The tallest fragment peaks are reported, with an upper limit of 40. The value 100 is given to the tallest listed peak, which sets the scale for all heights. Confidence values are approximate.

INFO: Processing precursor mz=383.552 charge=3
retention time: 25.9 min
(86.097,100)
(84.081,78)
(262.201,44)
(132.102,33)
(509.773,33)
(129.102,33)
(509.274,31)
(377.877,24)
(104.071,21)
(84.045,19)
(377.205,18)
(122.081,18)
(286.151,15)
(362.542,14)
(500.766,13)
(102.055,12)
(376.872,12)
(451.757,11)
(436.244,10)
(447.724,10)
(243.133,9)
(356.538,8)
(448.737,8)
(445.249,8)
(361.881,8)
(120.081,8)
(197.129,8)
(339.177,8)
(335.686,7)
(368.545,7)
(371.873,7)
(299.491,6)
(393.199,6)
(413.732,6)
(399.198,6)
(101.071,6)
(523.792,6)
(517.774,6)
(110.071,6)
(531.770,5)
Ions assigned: {"imm(L/I)": 86.097, "imm(K-NH3)": 84.081, "y1": 132.102, "b8++ isotope": 509.773, "b8++": 509.274, "precursor-NH3+++": 377.877, "imm(E-H2O)": 84.045, "b2": 286.151, "b8-NH3++": 500.766, "imm(E)": 102.055, "b7-H2O++": 436.244, "y2-NH3": 243.133, "b7++": 445.249, "imm(F)": 120.081, "imm(Q)": 101.071}
Proposed peptides:
- REFKKAEQL - strong
Elemental formula: C51H85N15O15 | Explained intensity: 58% | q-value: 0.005 | From protein: Amyloid protein-binding protein 2 (APPBP2, Q92624) | Position in protein: 260-268 | Residues the ladder does not order: R1-E2, F3-E7

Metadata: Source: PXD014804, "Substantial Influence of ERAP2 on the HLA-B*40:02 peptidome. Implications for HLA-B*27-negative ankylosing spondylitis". The sample is from Homo sapiens. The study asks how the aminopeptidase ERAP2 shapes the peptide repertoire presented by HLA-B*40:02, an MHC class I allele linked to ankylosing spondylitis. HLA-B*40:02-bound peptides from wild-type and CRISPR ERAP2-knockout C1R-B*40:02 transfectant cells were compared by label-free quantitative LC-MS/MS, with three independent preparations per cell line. The sample: strain: HMy2.C1R transfected with HLA-B*40:02; material: B lymphoblastoid cells; extract: HLA class I-bound peptides (W6/32 immunoaffinity, acid elution). The peptides were analyzed without enzymatic digestion. The spectra come from Q Exactive, and fragmentation was by HCD.